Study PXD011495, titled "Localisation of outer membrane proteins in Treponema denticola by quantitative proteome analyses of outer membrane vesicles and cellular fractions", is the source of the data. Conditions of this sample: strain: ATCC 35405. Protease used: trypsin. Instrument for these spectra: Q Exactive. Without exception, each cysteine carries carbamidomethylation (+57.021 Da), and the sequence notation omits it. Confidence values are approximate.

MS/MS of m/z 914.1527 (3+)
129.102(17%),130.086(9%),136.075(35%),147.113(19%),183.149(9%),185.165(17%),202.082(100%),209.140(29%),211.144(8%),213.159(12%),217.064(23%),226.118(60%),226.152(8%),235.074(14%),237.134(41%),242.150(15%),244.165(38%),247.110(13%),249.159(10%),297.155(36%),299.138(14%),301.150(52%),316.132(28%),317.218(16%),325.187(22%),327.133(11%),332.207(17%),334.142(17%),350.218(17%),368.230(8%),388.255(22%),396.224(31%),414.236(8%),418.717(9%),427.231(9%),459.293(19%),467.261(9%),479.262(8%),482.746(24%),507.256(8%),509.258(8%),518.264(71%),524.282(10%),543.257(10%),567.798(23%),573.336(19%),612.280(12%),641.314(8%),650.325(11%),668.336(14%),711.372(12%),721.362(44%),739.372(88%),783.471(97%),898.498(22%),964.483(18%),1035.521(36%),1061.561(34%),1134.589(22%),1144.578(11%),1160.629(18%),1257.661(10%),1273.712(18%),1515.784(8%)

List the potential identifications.
HVISSGSAPQAVM[Oxidation]SVLVYDPLNAAGLK - very high, 99%

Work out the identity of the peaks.
y1-H2O: 129.102
y1-NH3: 130.086
imm(Y): 136.075
y1: 147.113
internal PL-CO: 183.149
internal VI-CO: 185.165
a2: 209.140
internal PL: 211.144
internal VI: 213.159
internal M[Oxidation]S-H2O: 217.064
internal PQ: 226.118
internal M[Oxidation]S: 235.074
b2: 237.134
internal AGL: 242.150
internal VM[Oxidation]: 247.110
internal APQ: 297.155
internal VM[Oxidation]S-H2O: 316.132
y3: 317.218
internal PLN: 325.187
b3-H2O: 332.207
internal VM[Oxidation]S: 334.142
b3: 350.218
y4: 388.255
internal PQAV: 396.224
b9²⁺: 418.717
y5: 459.293
internal PLNAA: 467.261
b10²⁺: 482.746
b11-H2O²⁺: 509.258
b11²⁺: 518.264
b5: 524.282
internal PQAVM[Oxidation]: 543.257
b12²⁺: 567.798
y6: 573.336
b13²⁺: 641.314
b7-H2O: 650.325
b7: 668.336
b8-H2O: 721.362
b8: 739.372
y8: 783.471
y9: 898.498
b10: 964.483
b11: 1035.521
y10: 1061.561
b12: 1134.589
y11: 1160.629
y12: 1273.712